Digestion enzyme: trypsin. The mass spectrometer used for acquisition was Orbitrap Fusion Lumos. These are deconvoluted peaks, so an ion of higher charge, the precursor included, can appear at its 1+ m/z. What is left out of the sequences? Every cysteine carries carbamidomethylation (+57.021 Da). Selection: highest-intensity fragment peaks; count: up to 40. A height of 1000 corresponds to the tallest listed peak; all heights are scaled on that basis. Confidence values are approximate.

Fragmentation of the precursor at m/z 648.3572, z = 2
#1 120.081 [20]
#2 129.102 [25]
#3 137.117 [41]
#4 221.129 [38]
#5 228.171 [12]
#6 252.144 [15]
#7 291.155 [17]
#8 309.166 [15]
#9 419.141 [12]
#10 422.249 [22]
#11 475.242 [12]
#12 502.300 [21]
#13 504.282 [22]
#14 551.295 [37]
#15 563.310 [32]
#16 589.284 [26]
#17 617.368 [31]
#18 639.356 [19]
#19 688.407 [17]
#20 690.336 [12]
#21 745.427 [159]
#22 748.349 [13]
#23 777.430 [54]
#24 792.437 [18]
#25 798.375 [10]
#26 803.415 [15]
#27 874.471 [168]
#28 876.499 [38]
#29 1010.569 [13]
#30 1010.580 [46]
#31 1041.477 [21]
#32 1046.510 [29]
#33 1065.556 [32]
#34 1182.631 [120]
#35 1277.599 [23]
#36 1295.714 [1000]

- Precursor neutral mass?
  (m/z − 1.00728) × 2 = 1294.700 Da.

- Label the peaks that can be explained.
  504.282 -> y4, 617.368 -> y5, 688.407 -> y6, 745.427 -> y7, 874.471 -> y8, 1010.580 -> y9, 563.310 -> y10++, 1182.631 -> y11, 422.249 -> b4, 551.295 -> b5, 792.437 -> b8, 639.356 -> precursor-H2O++, 1295.714 -> precursor, 309.166 -> internal GDK[+8.0142], 120.081 -> imm F

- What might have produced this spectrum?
  IGDK[+8.0142]EGALTAFR[+10.0083] [99%]

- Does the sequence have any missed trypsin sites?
  Zero missed sites.

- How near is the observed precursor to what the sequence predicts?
  The theoretical value, m/z 648.3573, yields a relative error of -0.1 ppm.

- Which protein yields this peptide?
  26S proteasome non-ATPase regulatory subunit 6 (PSMD6, Q15008), residues 114 to 125.